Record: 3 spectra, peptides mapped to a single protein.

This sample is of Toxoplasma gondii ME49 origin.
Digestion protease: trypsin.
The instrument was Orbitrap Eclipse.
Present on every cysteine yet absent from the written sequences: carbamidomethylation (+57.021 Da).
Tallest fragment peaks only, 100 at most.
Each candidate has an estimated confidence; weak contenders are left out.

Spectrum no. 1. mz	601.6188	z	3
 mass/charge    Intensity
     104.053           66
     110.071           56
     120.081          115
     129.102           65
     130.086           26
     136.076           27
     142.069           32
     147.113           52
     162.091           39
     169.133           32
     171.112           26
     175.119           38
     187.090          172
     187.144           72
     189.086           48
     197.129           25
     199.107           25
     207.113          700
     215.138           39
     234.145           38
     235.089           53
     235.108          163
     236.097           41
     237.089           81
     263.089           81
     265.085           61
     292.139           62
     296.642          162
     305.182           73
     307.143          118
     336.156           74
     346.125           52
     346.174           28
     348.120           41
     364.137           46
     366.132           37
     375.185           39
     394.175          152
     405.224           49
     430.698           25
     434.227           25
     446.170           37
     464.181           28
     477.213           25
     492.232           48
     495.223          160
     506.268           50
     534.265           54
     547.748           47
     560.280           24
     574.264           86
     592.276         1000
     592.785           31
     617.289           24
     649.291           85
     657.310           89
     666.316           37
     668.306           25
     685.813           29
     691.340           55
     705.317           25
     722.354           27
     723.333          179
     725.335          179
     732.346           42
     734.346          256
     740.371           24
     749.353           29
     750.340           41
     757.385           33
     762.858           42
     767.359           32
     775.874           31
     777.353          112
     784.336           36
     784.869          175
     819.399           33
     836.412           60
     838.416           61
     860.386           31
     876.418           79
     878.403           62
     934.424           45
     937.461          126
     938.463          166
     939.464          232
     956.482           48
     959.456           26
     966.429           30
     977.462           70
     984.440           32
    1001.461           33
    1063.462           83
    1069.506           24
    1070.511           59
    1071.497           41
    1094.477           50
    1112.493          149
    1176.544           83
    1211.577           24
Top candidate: SFTPGHLEDQVPTSCK
P(correct): 0.99
What each peak is: 147.113 y1 +K; 307.143 y2 +C; 394.175 y3 +S; 495.223 y4 +T; 592.276 y5 +P; 296.642 y5++; 691.340 y6 +V; 346.174 y6++; 819.399 y7 +Q; 934.424 y8 +D; 1063.462 y9 +E; 1176.544 y10 +L; 657.310 y11++ +H; 685.813 y12++ +G; 734.346 y13++ +P; 784.869 y14++ +T; 235.108 b2 +SF; 336.156 b3 +T; 740.371 b7; 984.440 b9 +ED; 1112.493 b10 +Q; 1211.577 b11 +V; 129.102 y1-H2O; 130.086 y1-NH3; 477.213 y4-H2O; 574.264 y5-H2O; 725.335 y13-H2O++; 775.874 y14-H2O++; 722.354 b7-H2O; 966.429 b9-H2O; 1094.477 b10-H2O; 547.748 b10-H2O++; 207.113 a2; 169.133 int(VP-CO); 171.112 int(TP-CO); 189.086 int(TS); 197.129 int(VP); 199.107 int(TP); 292.139 int(PGH); 405.224 int(PGHL); 446.170 int(PTSC); 534.265 int(PGHLE); 649.291 int(PGHLED); 110.071 Imm-H; 120.081 Imm-F
Probably co-isolated: MMTIMSAEASK, 2+, precursor 600.28. Ions: 234.145 y2; 263.089 b2; 305.182 y3; 364.137 b3; 434.227 y4; 723.333 y7; 836.412 y8; 937.461 y9

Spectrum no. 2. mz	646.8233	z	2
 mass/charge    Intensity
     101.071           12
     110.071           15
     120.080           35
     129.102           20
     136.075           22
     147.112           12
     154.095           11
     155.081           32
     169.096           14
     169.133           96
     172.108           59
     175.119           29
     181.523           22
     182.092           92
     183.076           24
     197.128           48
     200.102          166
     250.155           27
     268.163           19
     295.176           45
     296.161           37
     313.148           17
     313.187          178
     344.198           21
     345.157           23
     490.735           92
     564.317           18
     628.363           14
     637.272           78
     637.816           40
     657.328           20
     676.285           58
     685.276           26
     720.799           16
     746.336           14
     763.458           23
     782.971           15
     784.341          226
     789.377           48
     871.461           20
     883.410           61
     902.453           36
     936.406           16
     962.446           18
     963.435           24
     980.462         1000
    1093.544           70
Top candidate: QAIPVFGCGSTR
P(correct): 0.99
What each peak is: 175.119 y1 +R; 637.272 y6; 784.341 y7 +F; 883.410 y8 +V; 980.462 y9 +P; 490.735 y9++; 1093.544 y10 +I; 200.102 b2 +QA; 313.187 b3 +I; 962.446 y9-H2O; 963.435 y9-NH3; 182.092 b2-H2O; 183.076 b2-NH3; 295.176 b3-H2O; 296.161 b3-NH3; 101.071 a1; 172.108 a2; 637.816 prec-H2O++; 169.133 int(PV-CO); 197.128 int(PV); 344.198 int(PVF); 120.080 Imm-F

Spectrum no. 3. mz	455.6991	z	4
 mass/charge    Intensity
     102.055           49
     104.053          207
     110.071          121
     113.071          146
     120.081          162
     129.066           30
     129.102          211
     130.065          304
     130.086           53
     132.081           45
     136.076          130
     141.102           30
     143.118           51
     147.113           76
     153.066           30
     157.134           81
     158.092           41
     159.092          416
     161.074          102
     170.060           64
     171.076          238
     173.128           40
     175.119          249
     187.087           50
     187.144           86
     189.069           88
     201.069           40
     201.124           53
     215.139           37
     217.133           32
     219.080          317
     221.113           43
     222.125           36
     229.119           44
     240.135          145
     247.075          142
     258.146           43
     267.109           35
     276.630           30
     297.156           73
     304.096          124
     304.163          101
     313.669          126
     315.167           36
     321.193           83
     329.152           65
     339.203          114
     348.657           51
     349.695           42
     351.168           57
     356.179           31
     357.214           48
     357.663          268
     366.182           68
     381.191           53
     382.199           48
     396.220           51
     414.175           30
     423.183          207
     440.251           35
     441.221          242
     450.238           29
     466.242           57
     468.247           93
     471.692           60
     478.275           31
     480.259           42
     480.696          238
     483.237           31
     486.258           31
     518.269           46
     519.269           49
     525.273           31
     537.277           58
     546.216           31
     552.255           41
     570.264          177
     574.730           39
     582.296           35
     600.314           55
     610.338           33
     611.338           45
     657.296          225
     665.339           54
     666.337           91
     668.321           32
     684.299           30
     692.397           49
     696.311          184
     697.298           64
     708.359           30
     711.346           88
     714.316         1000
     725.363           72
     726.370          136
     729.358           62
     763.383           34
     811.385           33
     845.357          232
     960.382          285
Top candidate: EKVEWGMDMGSEHER
P(correct): 0.99
What each peak is: 175.119 y1 +R; 304.163 y2 +E; 441.221 y3 +H; 221.113 y3++; 570.264 y4 +E; 657.296 y5 +S; 329.152 y5++; 714.316 y6 +G; 357.663 y6++; 845.357 y7 +M; 423.183 y7++; 960.382 y8 +D; 480.696 y8++; 546.216 y9++ +M; 574.730 y10++ +G; 258.146 b2 +EK; 357.214 b3 +V; 486.258 b4 +E; 729.358 b6 +WG; 158.092 y1-NH3; 552.255 y4-H2O; 276.630 y4-H2O++; 696.311 y6-H2O; 697.298 y6-NH3; 348.657 y6-H2O++; 414.175 y7-H2O++; 471.692 y8-H2O++; 240.135 b2-H2O; 339.203 b3-H2O; 468.247 b4-H2O; 711.346 b6-H2O; 356.179 b6-H2O++; 102.055 a1; 161.074 int(GM-CO); 189.069 int(GM); 201.124 int(VE-CO); 219.080 int(MD-CO); 229.119 int(VE); 247.075 int(MD); 267.109 int(EH); 304.096 int(GMD); 104.053 Imm-M; 110.071 Imm-H; 159.092 Imm-W

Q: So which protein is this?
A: asparagine--tRNA ligase (TGME49_270510, S8EYC0).

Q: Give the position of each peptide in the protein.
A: SFTPGHLEDQVPTSCK (143-158), QAIPVFGCGSTR (159-170), EKVEWGMDMGSEHER (539-553).

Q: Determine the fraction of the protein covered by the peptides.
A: Coverage = 43/676 residues = 6%.